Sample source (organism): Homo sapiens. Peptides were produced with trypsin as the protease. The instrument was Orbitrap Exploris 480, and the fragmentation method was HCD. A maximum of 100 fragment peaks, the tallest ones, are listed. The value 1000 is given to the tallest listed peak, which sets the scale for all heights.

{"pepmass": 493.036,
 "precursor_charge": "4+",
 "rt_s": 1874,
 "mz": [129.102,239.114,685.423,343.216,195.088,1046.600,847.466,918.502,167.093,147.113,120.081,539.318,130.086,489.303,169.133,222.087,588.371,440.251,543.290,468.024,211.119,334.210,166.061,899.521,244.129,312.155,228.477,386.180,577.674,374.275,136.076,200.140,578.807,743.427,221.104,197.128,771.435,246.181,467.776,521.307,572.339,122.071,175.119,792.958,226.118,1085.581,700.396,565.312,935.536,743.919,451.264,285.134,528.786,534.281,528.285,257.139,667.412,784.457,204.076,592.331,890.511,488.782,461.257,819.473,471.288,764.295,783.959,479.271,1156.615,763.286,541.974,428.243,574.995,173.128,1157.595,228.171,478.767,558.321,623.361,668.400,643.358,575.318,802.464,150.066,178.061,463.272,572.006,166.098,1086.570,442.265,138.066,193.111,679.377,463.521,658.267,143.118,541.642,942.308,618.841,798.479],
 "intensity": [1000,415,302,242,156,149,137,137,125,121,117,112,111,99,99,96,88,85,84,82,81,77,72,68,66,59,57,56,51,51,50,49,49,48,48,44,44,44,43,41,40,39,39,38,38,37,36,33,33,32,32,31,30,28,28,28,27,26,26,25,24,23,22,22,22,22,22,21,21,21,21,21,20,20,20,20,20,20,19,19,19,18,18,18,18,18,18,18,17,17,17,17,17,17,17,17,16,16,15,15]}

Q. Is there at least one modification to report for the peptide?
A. Nope.

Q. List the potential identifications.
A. THFTVRLTEAKPVDKVK - 99%

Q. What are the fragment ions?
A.
147.113 → y1
246.181 → y2
374.275 → y3
489.303 → y4
588.371 → y5
685.423 → y6
343.216 → y6 2+
577.674 → y15 3+
623.361 → y16 3+
467.776 → y16 4+
239.114 → b2
386.180 → b3
428.243 → b7 2+
478.767 → b8 2+
1085.581 → b9
543.290 → b9 2+
1156.615 → b10
578.807 → b10 2+
461.257 → b12 3+
575.318 → b15 3+
129.102 → y1-H2O
130.086 → y1-NH3
228.171 → y2-H2O
471.288 → y4-H2O
667.412 → y6-H2O
668.400 → y6-NH3
334.210 → y6-H2O 2+
783.959 → y14-NH3 2+
221.104 → b2-H2O
534.281 → b9-H2O 2+
211.119 → a2
488.782 → parent-NH3 4+
312.155 → internal-PVD
440.251 → internal-KPVD
442.265 → internal-VDKV
539.318 → internal-PVDKV
120.081 → immonium F
468.024 → y16 4+ 13C
479.271 → b8 2+ 13C
784.457 → y14-NH3 2+ 13C